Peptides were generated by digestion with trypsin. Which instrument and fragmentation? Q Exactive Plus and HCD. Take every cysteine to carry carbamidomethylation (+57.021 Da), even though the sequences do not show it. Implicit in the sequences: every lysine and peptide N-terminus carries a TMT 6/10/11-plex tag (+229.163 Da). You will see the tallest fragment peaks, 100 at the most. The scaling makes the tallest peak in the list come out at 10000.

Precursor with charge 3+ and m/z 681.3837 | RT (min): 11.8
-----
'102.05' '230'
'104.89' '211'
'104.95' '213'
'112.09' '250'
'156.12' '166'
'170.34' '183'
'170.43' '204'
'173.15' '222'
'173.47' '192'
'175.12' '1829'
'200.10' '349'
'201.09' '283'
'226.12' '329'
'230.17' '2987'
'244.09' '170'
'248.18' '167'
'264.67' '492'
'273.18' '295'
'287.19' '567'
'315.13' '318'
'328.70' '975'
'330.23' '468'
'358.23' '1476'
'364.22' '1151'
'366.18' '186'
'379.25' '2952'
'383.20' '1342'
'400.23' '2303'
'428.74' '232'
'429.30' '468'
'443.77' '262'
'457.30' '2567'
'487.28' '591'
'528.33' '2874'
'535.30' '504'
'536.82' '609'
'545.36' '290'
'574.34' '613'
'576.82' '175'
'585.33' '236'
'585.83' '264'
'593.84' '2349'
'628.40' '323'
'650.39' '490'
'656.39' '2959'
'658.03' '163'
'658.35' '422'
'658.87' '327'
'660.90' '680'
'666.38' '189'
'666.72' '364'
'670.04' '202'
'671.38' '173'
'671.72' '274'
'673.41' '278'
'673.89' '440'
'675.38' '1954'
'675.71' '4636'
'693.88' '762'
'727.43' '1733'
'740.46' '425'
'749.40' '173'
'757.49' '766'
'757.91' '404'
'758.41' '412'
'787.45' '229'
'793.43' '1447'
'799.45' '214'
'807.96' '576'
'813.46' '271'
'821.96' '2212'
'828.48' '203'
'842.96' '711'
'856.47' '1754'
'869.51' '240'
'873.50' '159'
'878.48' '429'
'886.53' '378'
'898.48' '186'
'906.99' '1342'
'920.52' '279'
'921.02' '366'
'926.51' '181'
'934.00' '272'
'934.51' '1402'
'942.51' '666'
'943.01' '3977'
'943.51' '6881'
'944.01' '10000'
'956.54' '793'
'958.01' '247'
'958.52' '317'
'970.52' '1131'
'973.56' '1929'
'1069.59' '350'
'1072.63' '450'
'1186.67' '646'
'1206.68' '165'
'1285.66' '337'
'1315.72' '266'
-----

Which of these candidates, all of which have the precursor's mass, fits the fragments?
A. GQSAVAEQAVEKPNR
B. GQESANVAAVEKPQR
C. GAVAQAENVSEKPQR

C, that is, GAVAQAENVSEKPQR. How many b and y ions match? 4 for A, 11 for B and 30 for C.

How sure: very high
Peaks accounted for:
- 102.05: Imm-E
- 112.09: Imm-R-NH3
- 175.12: y1+
- 200.10: int AQ
- 201.09: int AE
- 226.12: int PQ
- 230.17: whole tag
- 244.09: int EN
- 287.19: b1+
- 315.13: int AEN
- 330.23: a2+
- 358.23: b2+
- 379.25: y4++
- 383.20: y3-NH3+
- 400.23: y3+
- 429.30: a3+
- 443.77: y5++
- 457.30: b3+
- 487.28: y6++
- 528.33: b4+
- 536.82: y7++
- 574.34: int SEK
- 585.33: y8-NH3++
- 585.83: y8-NH3++ iso1
- 593.84: y8++
- 628.40: a5+
- 656.39: b5+
- 673.41: int VSEK
- 675.38: prec-H2O+++
- 675.71: prec-NH3+++
- 693.88: y10++
- 727.43: b6+
- 740.46: y4-NH3+
- 749.40: y11-NH3++
- 757.49: y4+
- 757.91: y11++
- 758.41: y11++ iso1
- 793.43: y12++
- 813.46: b12-NH3++
- 821.96: b12++
- 828.48: a7+
- 842.96: y13++
- 856.47: b7+
- 869.51: y5-NH3+
- 878.48: y14++
- 886.53: y5+
- 934.51: b14++
- 942.51: a8+
- 956.54: y6-NH3+
- 970.52: b8+
- 973.56: y6+
- 1069.59: b9+
- 1072.63: y7+
- 1186.67: y8+
- 1285.66: b11+
- 1315.72: y9+